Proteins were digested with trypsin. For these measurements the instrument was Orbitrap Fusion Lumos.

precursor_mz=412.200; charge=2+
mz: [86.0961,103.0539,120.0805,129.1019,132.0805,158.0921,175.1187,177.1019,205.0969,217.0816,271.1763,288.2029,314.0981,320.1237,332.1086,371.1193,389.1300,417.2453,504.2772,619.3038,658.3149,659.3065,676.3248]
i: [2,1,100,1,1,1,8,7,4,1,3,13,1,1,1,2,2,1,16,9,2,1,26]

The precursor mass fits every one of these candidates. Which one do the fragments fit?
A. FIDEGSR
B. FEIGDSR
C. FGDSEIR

Best fit: C

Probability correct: 99%
Peak labels: 86.10 -> imm(L/I), 120.08 -> imm(F), 158.09 -> y1-NH3, 175.12 -> y1, 177.10 -> a2, 205.10 -> b2, 217.08 -> internal-SE, 271.18 -> y2-NH3, 288.20 -> y2, 314.10 -> internal-DSE-H2O, 320.12 -> b3, 332.11 -> internal-DSE, 389.13 -> internal-GDSE, 417.25 -> y3, 504.28 -> y4, 619.30 -> y5, 658.31 -> y6-H2O, 676.32 -> y6